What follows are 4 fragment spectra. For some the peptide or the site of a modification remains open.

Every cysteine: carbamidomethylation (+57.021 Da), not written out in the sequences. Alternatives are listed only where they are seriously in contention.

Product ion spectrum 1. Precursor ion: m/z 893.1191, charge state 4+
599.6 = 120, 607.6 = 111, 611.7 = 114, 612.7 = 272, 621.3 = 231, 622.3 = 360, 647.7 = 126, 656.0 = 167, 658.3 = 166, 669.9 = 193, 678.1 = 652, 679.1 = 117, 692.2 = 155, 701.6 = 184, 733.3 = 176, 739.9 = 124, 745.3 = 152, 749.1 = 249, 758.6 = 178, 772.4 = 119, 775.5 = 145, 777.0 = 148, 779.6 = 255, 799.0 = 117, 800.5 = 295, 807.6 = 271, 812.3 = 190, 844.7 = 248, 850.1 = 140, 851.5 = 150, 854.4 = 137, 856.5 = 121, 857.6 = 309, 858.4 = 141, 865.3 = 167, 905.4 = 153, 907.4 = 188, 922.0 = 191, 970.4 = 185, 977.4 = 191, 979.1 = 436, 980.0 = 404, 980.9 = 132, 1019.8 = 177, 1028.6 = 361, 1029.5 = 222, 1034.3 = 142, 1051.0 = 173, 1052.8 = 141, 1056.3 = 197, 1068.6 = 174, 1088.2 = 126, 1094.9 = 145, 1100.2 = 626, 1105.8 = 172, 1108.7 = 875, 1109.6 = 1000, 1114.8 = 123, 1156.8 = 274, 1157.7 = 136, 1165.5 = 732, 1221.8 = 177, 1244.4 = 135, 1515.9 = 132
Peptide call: NCETHKDDQLICVNENGGCEQYCSDHTGTK
Match confidence: 90%
Lower-ranked matches: none
Mods: only the fixed ones
Protein: Coagulation factor VII (F7, P08709)
Peak annotations: y19++ = 1108.7; b11++ = 678.1; y17++ = 979.1; y18++ = 1028.6; y15++ or y22+++ = 857.6; y14++ = 800.5; b13++ = 807.6; b10++ = 621.3; y27+++ = 1056.3; y16++ = 922.0; y21++ = 1221.8; y9 = 1068.6; y6 = 658.3; y8 = 905.4; y7 = 745.3

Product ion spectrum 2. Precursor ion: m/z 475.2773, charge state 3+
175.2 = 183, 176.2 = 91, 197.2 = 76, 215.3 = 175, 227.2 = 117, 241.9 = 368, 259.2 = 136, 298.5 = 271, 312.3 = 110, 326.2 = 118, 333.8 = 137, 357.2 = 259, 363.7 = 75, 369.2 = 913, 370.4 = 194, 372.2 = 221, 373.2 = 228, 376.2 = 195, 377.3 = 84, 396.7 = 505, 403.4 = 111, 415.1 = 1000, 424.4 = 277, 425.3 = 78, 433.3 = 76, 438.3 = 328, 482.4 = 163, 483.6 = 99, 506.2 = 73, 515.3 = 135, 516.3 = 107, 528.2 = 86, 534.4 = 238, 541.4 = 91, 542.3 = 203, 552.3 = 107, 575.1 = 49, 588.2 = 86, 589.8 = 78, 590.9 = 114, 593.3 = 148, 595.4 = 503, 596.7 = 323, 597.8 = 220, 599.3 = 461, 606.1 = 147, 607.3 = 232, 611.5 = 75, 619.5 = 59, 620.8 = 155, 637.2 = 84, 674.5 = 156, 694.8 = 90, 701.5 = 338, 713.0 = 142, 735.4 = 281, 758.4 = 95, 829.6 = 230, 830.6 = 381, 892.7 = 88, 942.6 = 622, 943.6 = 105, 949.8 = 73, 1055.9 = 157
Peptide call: [Gln->pyro-Glu]-QWALLTGLVGARR
Match confidence: 90%
Lower-ranked matches: none
Mods: cyclisation to pyroglutamate on the N-terminus
Protein: Spectrin beta chain, non-erythrocytic 4 (SPTBN4, Q9H254)
Peak annotations: y8++ = 415.1; b3 = 369.2; y9 = 942.6; b5 = 595.4; y12+++ = 438.3; b7-H2O = 735.4; y8 = 829.6; y1 = 175.2; b4 = 482.4; y9 13C = 943.6; y5-NH3 = 541.4

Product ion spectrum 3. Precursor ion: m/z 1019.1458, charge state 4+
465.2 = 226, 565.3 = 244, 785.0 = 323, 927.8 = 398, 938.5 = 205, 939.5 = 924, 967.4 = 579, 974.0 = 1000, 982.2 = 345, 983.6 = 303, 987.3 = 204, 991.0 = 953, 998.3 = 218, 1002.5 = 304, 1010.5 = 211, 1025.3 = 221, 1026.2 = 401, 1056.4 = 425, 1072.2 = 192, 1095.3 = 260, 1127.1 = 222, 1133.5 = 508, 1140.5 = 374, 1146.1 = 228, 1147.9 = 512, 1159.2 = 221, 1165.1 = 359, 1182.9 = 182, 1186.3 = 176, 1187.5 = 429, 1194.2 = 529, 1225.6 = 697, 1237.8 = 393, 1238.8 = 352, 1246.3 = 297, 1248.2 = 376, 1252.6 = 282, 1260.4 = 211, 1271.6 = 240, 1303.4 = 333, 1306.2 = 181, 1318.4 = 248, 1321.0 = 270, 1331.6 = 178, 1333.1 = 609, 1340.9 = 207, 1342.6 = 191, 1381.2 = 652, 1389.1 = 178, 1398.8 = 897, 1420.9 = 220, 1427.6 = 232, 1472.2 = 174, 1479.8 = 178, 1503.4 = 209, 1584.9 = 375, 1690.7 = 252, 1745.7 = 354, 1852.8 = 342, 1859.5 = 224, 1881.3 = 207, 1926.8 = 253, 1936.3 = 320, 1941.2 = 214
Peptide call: unknown

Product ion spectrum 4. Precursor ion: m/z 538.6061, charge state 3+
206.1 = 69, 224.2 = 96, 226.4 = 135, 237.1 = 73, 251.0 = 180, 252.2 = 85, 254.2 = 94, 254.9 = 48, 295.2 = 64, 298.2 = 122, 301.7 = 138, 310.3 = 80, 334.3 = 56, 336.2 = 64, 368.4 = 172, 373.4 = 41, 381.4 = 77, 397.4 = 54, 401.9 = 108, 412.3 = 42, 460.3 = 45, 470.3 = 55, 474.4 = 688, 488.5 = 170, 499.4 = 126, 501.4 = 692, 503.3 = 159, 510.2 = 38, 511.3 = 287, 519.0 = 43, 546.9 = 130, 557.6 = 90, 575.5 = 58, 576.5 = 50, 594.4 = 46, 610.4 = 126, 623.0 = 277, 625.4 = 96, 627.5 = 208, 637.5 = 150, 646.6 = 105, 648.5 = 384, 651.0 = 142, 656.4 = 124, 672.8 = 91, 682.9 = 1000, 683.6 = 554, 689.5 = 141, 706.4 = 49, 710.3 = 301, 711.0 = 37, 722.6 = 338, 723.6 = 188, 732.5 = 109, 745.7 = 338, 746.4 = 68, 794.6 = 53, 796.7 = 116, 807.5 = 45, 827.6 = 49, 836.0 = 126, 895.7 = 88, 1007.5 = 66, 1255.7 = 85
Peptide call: not identified

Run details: The sample comes from Homo sapiens. Proteins were digested with trypsin. Mass spectrometer LTQ Orbitrap Elite, fragmentation CID. Low-resolution MS/MS; allow 0.5 m/z on fragment masses.